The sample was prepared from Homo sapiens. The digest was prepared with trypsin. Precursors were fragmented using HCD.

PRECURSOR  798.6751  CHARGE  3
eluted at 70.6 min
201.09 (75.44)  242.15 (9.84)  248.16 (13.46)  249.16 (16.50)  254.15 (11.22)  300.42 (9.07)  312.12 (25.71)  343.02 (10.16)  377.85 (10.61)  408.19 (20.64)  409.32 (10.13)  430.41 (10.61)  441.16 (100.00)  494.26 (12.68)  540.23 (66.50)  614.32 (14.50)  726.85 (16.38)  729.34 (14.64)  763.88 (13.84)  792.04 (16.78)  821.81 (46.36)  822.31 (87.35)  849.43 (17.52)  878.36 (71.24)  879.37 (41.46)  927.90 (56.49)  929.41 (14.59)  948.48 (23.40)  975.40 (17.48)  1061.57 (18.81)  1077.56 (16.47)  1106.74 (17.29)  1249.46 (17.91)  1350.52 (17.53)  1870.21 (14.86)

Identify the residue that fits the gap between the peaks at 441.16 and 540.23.
The gap equals 99.07 and corresponds to valine (V), which has a residue mass of 99.07.

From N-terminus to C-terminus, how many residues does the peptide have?
It contains 19 residues.

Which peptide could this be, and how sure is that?
[Gln->pyro-Glu]-QEAEVVIYETNC[Carbamidomethyl]HWEDC[Carbamidomethyl]TK
ID confidence: 99%

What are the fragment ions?
201.09 (int. EA) | 248.16 (y2) | 312.12 (b3) | 408.19 (y3) | 441.16 (b4) | 540.23 (b5) | 821.81 (y12++) | 822.31 (y12++ isotope) | 878.36 (y13++) | 927.90 (y14++) | 975.40 (y7) | 1249.46 (y9) | 1350.52 (y10)

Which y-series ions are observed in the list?
y2, y3, y7, y9, y10, y12, y13 and y14.

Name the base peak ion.
m/z 441.16 is due to b4, that is, the first 4 residues (QEAE), charge 1+.